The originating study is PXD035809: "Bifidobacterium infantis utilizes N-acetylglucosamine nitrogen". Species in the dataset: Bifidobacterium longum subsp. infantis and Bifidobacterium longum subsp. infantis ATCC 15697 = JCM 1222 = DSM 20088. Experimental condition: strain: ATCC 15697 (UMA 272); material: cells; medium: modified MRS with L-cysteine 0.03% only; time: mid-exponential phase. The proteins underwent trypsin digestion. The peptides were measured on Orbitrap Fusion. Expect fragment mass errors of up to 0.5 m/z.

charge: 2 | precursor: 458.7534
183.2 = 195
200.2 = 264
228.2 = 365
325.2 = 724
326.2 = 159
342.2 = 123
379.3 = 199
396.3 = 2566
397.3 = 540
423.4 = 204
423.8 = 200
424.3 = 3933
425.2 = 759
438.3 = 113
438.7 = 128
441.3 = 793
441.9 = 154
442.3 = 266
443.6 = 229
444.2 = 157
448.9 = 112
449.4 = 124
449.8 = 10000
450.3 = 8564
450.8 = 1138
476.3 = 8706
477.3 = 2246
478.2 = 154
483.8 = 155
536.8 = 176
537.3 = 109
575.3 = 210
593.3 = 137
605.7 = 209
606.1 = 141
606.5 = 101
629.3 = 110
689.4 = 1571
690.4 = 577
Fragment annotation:
  449.8 p-H2O++
  476.3 y4
  424.3 b4-NH3
  477.3 y4 13C
  689.4 y6
  441.3 b4
  425.2 b4-NH3 13C
  325.2 b3-NH3
  690.4 y6 13C
  228.2 b2
  200.2 a2
  575.3 y5
  423.4 b4-H2O
Suggested sequence: QVNVPGFR
Confidence: confident
Other candidates: n/a
Monoisotopic mass: 915.4926 Da
Mass error: -0.4 ppm
Backbone bonds with an ion: 3 of 7
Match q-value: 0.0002
Protein: Trigger factor (tig, B7GSV7)
Position in protein: 38-45
Taxon: Bifidobacterium longum
Precursor neutral mass: 915.492 Da